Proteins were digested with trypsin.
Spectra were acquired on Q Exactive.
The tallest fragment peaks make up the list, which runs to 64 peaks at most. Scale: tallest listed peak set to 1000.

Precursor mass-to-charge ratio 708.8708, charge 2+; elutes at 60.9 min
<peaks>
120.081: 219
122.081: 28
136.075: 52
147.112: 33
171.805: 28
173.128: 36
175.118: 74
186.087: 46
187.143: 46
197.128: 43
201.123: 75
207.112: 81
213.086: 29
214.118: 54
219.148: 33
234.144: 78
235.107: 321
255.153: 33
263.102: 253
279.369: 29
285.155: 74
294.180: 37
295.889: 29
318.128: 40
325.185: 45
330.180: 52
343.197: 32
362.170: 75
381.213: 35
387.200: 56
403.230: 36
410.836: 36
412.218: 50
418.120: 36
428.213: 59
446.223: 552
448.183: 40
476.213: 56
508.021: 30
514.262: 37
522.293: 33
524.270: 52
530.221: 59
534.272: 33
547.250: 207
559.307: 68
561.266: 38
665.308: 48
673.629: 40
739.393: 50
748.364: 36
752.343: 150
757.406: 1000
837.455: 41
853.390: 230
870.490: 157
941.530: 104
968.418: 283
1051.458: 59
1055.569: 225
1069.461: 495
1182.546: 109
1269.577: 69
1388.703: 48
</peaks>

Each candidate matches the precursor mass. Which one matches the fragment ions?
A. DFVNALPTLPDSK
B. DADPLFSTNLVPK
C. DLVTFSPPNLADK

A (DFVNALPTLPDSK). Compare the matched b and y ions: 12 for A, 1 for B and 1 for C.

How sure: very high, 99%
Ions assigned: 120.081 imm. F, 147.112 y1, 186.087 internal NA, 213.086 internal PD, 214.118 internal VN, 234.144 y2, 235.107 a2, 263.102 b2, 285.155 internal VNA, 362.170 b3, 428.213 y4-H2O, 446.223 y4, 476.213 b4, 524.270 internal PTLPD, 530.221 b5-NH3, 547.250 b5, 559.307 y5, 739.393 y7-H2O, 757.406 y7, 870.490 y8, 941.530 y9, 1055.569 y10
Apparently also in the isolation window: FSITDTSMMLDR [z=2] - 175.118 y1, 403.230 y3, 534.272 y4, 665.308 b6, 752.343 b7, 853.390 y7, 968.418 y8, 1069.461 y9, 1182.546 y10, 1269.577 y11